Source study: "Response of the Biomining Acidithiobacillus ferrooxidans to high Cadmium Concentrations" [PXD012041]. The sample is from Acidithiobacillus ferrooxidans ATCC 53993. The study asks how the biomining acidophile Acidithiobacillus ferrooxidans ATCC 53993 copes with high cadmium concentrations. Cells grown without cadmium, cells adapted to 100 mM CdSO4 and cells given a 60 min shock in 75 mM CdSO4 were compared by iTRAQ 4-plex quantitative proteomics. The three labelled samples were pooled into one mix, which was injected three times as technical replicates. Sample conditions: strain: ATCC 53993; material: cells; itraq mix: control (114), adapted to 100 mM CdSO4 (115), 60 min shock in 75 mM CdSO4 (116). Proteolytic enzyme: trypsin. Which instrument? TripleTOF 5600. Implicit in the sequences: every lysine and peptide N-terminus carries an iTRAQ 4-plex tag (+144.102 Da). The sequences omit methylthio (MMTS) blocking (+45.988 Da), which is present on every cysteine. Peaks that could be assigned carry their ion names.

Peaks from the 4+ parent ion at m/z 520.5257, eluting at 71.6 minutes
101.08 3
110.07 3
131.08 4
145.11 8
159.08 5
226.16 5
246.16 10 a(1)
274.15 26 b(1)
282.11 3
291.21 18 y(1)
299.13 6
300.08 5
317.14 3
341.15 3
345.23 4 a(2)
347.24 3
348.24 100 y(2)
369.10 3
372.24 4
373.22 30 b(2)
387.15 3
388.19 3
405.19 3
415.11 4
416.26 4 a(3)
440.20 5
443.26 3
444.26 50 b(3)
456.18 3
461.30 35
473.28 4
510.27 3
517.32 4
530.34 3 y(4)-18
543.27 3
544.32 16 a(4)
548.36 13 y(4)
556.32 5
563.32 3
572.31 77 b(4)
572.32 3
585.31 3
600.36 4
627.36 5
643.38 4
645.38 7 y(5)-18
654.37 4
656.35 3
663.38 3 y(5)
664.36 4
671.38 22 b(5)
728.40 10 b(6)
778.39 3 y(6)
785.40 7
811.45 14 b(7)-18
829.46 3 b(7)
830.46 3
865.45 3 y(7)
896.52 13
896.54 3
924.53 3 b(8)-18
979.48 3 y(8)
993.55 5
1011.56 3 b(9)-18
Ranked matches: {"EVAQVGTISANSDDSIGK": 0.99}
Modifications: only the fixed ones
Theoretical neutral mass: 2078.0735 Da
Intensity explained: 69%
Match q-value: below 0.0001
Protein match: Chaperonin GroEL (groEL, B5EN19)
Protein positions: 143-160
Taxon: Acidithiobacillus ferrooxidans
Observed mass: 2078.074 Da